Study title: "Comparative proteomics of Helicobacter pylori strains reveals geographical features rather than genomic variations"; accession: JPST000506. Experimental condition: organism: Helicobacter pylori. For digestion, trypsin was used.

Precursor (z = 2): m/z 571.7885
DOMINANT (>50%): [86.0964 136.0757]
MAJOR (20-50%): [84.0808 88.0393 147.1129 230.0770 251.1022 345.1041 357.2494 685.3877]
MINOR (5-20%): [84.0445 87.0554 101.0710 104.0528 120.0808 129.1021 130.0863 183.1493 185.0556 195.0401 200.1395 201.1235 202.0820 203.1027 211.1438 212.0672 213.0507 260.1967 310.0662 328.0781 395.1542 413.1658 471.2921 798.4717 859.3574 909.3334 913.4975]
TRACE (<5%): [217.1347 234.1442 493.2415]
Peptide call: DNDLDVNPIK
Confidence: 99%
Next best: none
Molecular formula: C48H79N13O19
Theoretical neutral mass: 1141.5615 Da
Bonds covered: 7 of 9
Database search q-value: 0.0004
Protein match: Large ribosomal subunit assembly factor BipA (bipA, O25225)
Position in protein: 527-536
Organism: Helicobacter pylori
Precursor neutral mass: 1141.562 Da
Order taken from the database: D1-N2, D5-V6
Peaks accounted for: y1 +K 147.11 | y2 +I 260.20 | y3 +P 357.25 | y4 +N 471.29 | y6 +DV 685.39 | y7 +L 798.47 | y8 +D 913.50 | b2 +DN 230.08 | b3 +D 345.10 | y1-H2O 129.10 | y1-NH3 130.09 | b2-H2O 212.07 | b2-NH3 213.05 | b3-NH3 328.08 | a1 88.04 | a2 202.08 | internal-PI-CO 183.15 | internal-PI 211.14 | imm K-NH3 84.08 | imm L/I 86.10 | imm N 87.06